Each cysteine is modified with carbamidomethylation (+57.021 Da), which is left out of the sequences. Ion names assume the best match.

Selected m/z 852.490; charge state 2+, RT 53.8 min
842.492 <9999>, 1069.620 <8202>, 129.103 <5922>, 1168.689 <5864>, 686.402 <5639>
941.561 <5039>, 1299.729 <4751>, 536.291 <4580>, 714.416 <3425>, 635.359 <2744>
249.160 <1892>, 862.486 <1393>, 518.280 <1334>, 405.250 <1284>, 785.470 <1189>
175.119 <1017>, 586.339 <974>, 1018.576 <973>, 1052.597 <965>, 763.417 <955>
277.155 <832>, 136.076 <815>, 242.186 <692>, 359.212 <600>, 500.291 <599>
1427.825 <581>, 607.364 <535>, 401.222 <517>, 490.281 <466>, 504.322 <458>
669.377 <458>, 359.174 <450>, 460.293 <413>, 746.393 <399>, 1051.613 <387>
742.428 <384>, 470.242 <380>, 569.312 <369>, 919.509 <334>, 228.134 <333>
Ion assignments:
136.076 → imm Y
175.119 → y1
228.134 → int(VQ)
242.186 → int(LK)
249.160 → a2
277.155 → b2
359.174 → int(MVQ)
359.212 → int(KMV)
405.250 → b3
490.281 → y4
518.280 → b4-H2O
536.291 → b4
607.364 → a5
635.359 → b5
669.377 → y6-NH3
686.402 → y6
714.416 → y13^2+
746.393 → b6-NH3
763.417 → b6
785.470 → y7
842.492 → y8
862.486 → b7
919.509 → b8
941.561 → y9
1018.576 → b9
1052.597 → y10-NH3
1069.620 → y10
1168.689 → y11
1299.729 → y12
1427.825 → y13
Call: YLKMVQVGVPVMAIR
ID confidence: 0.99
Other possibilities: none close
Chemical formula: C78H134N20O18S2
Matched intensity: 87%
Protein match: WASH complex subunit 3 (WASHC3, Q9Y3C0)
Location: 139-153
Taxon: Homo sapiens
Observed mass: 1702.965 Da
Residues whose order the peaks leave open: Y1-L2, P10-V11, M12-I14

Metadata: The sample is from Homo sapiens. Digest: trypsin. Peptide fragmentation: HCD.